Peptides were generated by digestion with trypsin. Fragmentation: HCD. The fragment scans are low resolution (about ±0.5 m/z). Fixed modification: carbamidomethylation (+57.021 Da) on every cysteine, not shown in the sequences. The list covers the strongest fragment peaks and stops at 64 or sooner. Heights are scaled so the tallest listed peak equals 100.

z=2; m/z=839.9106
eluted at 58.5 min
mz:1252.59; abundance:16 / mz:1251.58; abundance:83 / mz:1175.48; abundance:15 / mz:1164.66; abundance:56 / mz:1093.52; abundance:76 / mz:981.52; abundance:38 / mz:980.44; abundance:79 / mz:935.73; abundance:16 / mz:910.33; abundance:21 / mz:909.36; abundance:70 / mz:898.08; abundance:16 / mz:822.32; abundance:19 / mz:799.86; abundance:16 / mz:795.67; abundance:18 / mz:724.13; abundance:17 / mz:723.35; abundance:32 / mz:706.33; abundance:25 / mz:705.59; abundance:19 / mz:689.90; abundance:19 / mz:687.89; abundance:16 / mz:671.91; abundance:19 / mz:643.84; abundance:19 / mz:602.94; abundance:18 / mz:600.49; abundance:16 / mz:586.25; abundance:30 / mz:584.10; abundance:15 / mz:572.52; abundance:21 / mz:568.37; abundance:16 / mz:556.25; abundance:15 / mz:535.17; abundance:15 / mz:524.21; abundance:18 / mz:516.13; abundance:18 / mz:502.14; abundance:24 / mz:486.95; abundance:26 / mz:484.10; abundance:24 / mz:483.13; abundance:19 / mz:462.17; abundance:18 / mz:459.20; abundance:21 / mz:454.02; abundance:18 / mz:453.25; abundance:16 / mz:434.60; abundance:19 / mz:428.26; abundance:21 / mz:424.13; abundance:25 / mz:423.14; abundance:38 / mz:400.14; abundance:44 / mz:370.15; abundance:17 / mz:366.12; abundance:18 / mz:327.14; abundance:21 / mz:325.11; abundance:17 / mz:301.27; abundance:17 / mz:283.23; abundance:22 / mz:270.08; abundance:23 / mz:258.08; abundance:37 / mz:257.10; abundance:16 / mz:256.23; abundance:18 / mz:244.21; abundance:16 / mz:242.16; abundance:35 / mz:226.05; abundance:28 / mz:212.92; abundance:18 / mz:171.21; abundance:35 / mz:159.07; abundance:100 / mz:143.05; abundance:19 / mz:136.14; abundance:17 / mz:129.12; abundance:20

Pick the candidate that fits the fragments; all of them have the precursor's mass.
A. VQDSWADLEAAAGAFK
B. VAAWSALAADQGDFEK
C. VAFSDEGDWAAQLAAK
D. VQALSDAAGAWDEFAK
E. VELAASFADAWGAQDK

Option B: VAAWSALAADQGDFEK.

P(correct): 99%
Fragment assignments: 129.12 = y1-H2O | 143.05 = a2 | 159.07 = imm. W | 171.21 = b2 | 242.16 = b3 | 423.14 = y3 | 428.26 = b4 | 568.37 = b6-H2O | 586.25 = b6 | 706.33 = y6-NH3 | 723.35 = y6 | 909.36 = y8 | 910.33 = y8 isotope | 980.44 = y9 | 981.52 = y9 isotope | 1093.52 = y10 | 1164.66 = y11 | 1251.58 = y12 | 1252.59 = y12 isotope